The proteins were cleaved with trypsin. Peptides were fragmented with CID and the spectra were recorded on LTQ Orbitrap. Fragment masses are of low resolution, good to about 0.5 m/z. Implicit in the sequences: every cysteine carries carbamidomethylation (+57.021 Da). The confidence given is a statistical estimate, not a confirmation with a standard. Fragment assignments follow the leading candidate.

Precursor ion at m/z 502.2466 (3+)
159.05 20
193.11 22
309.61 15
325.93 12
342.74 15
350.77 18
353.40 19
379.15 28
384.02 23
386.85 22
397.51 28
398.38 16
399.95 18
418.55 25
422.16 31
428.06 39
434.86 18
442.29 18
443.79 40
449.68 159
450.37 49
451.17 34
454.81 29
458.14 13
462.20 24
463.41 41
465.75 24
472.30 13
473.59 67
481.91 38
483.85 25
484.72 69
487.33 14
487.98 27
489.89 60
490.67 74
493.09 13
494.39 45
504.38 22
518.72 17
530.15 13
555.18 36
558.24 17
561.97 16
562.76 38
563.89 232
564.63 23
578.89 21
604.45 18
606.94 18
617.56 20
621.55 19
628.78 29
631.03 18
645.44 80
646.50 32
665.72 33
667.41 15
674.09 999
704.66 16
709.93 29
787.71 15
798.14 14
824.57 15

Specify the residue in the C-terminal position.
Arginine (R).

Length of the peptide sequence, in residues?
13 amino acid residues.

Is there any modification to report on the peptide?
Modifications to report: none.

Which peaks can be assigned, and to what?
450.37 y7^2+ | 563.89 y9^2+ | 645.44 y10^2+ | 674.09 y11^2+ | 449.68 y11^3+ | 159.05 b2 | 379.15 b4

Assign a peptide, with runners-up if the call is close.
SAGYQVNTTHRDR
Match confidence: almost certain

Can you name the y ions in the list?
y7, y9, y10 and y11.